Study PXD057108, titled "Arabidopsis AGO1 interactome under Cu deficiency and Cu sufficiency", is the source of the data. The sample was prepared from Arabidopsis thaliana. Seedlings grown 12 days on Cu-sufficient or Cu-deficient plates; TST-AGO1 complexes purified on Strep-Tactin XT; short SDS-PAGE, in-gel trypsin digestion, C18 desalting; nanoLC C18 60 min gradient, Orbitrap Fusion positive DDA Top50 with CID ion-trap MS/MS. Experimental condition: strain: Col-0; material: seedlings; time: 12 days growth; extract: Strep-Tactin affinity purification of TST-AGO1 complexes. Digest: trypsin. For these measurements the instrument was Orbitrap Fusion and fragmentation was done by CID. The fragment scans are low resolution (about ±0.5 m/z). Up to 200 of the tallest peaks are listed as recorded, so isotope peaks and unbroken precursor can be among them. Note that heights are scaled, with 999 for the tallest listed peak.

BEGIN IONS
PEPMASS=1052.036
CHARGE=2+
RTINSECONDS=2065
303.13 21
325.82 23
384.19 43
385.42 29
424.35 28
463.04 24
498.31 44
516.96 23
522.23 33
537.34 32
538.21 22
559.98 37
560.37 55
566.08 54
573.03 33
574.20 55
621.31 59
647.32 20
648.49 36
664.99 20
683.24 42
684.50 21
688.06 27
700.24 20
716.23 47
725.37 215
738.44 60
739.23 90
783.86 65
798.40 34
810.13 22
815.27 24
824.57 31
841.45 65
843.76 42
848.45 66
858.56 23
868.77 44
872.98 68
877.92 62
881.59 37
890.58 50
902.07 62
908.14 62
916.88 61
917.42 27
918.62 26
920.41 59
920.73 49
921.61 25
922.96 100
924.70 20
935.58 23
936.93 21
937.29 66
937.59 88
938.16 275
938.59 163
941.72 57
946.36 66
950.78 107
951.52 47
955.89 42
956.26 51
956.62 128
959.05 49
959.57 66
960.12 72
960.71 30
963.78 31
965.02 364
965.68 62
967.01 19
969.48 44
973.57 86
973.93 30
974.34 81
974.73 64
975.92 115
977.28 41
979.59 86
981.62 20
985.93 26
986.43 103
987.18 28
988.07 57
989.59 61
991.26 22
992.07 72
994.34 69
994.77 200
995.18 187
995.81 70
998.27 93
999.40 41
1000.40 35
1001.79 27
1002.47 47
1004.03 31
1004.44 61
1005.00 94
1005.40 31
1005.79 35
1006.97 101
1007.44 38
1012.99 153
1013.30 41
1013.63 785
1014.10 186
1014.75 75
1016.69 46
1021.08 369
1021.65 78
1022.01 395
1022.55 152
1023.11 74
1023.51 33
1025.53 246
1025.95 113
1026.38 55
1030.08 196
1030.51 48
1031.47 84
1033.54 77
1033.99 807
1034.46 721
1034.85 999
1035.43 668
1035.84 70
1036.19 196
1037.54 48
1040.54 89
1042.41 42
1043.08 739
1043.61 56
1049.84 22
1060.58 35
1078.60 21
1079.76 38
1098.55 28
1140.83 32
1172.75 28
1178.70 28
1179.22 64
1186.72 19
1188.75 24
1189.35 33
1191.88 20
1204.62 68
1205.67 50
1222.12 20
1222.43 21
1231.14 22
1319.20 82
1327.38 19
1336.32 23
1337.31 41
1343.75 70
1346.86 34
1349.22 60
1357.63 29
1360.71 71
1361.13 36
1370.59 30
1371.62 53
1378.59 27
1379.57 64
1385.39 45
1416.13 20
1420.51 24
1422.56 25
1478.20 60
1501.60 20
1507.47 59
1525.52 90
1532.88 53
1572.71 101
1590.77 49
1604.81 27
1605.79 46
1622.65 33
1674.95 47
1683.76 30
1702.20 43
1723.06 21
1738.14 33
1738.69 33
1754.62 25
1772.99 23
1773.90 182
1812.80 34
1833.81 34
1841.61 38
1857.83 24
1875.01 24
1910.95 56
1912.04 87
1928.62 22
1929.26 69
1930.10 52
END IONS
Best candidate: LNREPDVYSNTGPITDRR, probability 0.90
Intensity explained: 12%
Cleavages seen: 7 of 17
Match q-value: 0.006
Order not shown by the fragments: L1-N2, P5-D6, Y8-D16
Peak annotations: 384.19 b3, 725.37 b6, 824.57 b7, 938.59 y16++, 959.57 a8, 965.02 b17++, 969.48 b8-H2O, 1043.08 prec-H2O++, 1098.55 y10-H2O, 1360.71 y12-H2O, 1572.71 y14-H2O, 1590.77 y14, 1772.99 b16, 1910.95 b17-H2O, 1912.04 b17-NH3